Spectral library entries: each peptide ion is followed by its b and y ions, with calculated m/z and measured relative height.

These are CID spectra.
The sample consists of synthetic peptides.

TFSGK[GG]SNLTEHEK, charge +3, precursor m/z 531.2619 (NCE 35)
745.865, 4% (y12²⁺)
723.336, 1% (b12²⁺)
672.331, 100% (y11²⁺)
643.305, 5% (y5)
628.815, 6% (y10²⁺)
600.304, 1% (y9²⁺)
542.257, 1% (y4)
479.235, 1% (y8²⁺)
318.161, 1% (b5²⁺)
249.123, 7% (b2)

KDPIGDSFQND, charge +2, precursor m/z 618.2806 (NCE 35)
1107.459, 1% (y10)
992.432, 44% (y9)
988.473, 89% (b9)
895.379, 2% (y8)
860.415, 51% (b8)
782.295, 79% (y7)
725.274, 7% (y6)
713.346, 20% (b7)
626.314, 38% (b6)
610.247, 62% (y5)
551.762, 95% (b10²⁺)
523.215, 14% (y4)
511.287, 17% (b5)
494.740, 14% (b9²⁺)
454.266, 100% (b4)
430.711, 3% (b8²⁺)
376.146, 14% (y3)
357.177, 3% (b7²⁺)
341.182, 3% (b3)
248.088, 30% (y2)
244.129, 24% (b2)

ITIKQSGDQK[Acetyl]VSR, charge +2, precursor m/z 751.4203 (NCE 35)
1327.722, 5% (b12)
1287.702, 6% (y11)
1240.690, 9% (b11)
1174.617, 20% (y10)
1141.621, 4% (b10)
1046.522, 96% (y9)
971.516, 2% (b9)
918.464, 100% (y8)
843.457, 36% (b8)
831.432, 37% (y7)
774.410, 8% (y6)
728.430, 5% (b7)
694.878, 18% (y12²⁺)
671.409, 11% (b6)
659.383, 59% (y5)
644.354, 50% (y11²⁺)
587.812, 57% (y10²⁺)
584.377, 26% (b5)
571.314, 1% (b10²⁺)
531.325, 7% (y4)
523.765, 2% (y9²⁺)
456.318, 6% (b4)
361.219, 6% (y3)
328.223, 1% (b3)
262.151, 7% (y2)

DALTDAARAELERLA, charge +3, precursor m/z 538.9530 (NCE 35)
801.446, 2% (y7)
763.402, 11% (b14²⁺)
730.409, 2% (y6)
714.894, 55% (y13²⁺)
706.860, 7% (b13²⁺)
658.304, 100% (b7)
628.810, 2% (b12²⁺)
607.828, 23% (y11²⁺)
601.367, 7% (y5)
587.267, 1% (b6)
564.288, 3% (b11²⁺)
550.315, 11% (y10²⁺)
516.230, 3% (b5)
514.796, 9% (y9²⁺)
507.746, 11% (b10²⁺)
488.283, 7% (y4)
479.277, 5% (y8²⁺)
443.225, 2% (b9²⁺)
407.706, 2% (b8²⁺)
401.203, 7% (b4)
359.240, 2% (y3)
301.187, 2% (y5²⁺)
300.155, 8% (b3)
187.071, 6% (b2)